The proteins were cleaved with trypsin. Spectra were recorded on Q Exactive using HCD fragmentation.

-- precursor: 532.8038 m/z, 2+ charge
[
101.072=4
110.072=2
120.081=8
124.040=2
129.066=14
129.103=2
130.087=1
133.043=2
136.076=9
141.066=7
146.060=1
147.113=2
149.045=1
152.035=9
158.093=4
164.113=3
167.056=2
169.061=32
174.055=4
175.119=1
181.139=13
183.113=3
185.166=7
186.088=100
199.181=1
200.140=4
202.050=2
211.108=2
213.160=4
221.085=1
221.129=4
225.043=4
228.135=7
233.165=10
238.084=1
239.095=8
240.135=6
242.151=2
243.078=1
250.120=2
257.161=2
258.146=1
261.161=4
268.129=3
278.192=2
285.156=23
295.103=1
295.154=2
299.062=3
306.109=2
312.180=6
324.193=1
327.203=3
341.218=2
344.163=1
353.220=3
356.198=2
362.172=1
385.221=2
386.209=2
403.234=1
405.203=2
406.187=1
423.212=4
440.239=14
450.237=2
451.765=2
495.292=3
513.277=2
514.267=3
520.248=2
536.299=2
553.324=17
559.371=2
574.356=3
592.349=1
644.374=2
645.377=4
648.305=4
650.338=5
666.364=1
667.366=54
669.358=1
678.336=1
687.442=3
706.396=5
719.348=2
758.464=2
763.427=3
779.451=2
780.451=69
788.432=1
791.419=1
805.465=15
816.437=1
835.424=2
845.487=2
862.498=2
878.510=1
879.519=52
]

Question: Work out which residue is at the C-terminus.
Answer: Arginine (R).

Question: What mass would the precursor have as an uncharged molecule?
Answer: 1063.593 Da; that is (m/z − 1.00728) times 2.

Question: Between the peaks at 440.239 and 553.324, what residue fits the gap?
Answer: The residue matching the gap of 113.085 is leucine or isoleucine (L/I), residue mass 113.084.

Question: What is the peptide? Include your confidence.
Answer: GQVLNIQMR[Label:13C(6)]
Conf.: 0.99

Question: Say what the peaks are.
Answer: 101.072 (imm. Q); 158.093 (a2); 164.113 (y1-NH3); 169.061 (b2-NH3); 181.139 (y1); 185.166 (internal VL-CO); 186.088 (b2); 200.140 (internal QV-CO); 213.160 (internal VL); 228.135 (internal QV); 242.151 (internal IQ); 257.161 (a3); 268.129 (b3-NH3); 285.156 (b3); 295.154 (y2-NH3); 312.180 (y2); 327.203 (internal VLN); 341.218 (internal QVL); 423.212 (y3-NH3); 440.239 (y3); 536.299 (y4-NH3); 553.324 (y4); 650.338 (y5-NH3); 667.366 (y5); 763.427 (y6-NH3); 780.451 (y6); 862.498 (y7-NH3); 879.519 (y7)

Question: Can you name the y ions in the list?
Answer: y1, y2, y3, y4, y5, y6 and y7.

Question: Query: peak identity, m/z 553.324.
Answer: For m/z 553.324, the assignment is y4: the last 4 residues (IQMR), charge 1+.

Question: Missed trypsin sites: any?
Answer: No missed sites.